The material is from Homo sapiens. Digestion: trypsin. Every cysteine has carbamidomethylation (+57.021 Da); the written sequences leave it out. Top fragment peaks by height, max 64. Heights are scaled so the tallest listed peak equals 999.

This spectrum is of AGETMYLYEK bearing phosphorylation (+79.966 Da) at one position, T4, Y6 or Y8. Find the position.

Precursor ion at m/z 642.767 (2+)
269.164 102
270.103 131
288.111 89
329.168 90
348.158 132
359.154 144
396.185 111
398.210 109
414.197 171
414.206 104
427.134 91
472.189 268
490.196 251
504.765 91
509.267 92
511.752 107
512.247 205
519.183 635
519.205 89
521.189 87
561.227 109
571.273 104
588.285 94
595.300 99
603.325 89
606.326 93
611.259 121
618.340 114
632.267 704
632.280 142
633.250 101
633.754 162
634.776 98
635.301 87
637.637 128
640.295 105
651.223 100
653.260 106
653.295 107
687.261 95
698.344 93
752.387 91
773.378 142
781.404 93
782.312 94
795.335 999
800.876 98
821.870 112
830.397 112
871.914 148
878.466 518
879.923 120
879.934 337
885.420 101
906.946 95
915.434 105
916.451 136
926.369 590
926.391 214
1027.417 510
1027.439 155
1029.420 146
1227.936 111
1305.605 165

Y8 is the modified position, so the peptide reads AGETMYLY(+79.97)EK. Y8 accounts for y3 at 519.183, y4 at 632.267 and b6 at 653.260, which Y6 cannot do. ion(s): y3 at 519.183, y4 at 632.267 and y5 at 795.335 | fits: Y8 | does not fit: T4.

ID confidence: 0.99
Fragment assignments: y3 = 519.183; y4 = 632.267; y5 = 795.335; y6 = 926.369; y7 = 1027.417; b4 = 359.154; b5 = 490.196; b6 = 653.260; b5-H2O = 472.189; prec-H2O++ = 633.754; int MYLY(+79.97) = 651.223